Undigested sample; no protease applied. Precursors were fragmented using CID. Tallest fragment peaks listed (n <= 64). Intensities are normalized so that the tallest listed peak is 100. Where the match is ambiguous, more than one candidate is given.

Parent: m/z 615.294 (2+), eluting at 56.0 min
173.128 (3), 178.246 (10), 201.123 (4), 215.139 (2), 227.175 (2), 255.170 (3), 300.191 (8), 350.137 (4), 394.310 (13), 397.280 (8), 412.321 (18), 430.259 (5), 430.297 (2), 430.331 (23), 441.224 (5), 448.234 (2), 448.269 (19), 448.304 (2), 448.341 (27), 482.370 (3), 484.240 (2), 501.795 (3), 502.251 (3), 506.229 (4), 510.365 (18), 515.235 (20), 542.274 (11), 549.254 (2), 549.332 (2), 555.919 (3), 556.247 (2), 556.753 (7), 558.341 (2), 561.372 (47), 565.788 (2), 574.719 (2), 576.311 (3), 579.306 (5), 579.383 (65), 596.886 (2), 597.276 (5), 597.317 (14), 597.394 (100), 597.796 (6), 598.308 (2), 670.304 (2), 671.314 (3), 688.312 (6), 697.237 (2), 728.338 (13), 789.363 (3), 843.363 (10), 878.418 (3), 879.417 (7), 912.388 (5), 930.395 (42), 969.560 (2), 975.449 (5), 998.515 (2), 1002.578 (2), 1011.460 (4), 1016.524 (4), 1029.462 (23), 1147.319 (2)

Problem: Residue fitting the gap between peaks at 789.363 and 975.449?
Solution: Gap 186.086: tryptophan (W), residue mass 186.079.

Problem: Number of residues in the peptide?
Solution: The peptide is 11 residues long.

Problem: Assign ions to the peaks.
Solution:
* 441.224 = y3 +WHV
* 542.274 = y4 +T
* 671.314 = y5 +E
* 728.338 = y6 +G
* 843.363 = y7 +D
* 930.395 = y8 +S
* 1029.462 = y9 +V
* 515.235 = y9^2
* 201.123 = b2 +SL
* 300.191 = b3 +V
* 502.251 = b5 +SD
* 688.312 = b7 +GE
* 789.363 = b8 +T
* 975.449 = b9 +W
* 556.753 = b10^2 +H
* 912.388 = y8-H2O
* 1011.460 = y9-H2O
* 506.229 = y9-H2O^2
* 484.240 = b5-H2O
* 670.304 = b7-H2O
* 173.128 = a2

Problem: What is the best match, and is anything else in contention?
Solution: SLVSDGETWHV
Probability correct: 0.99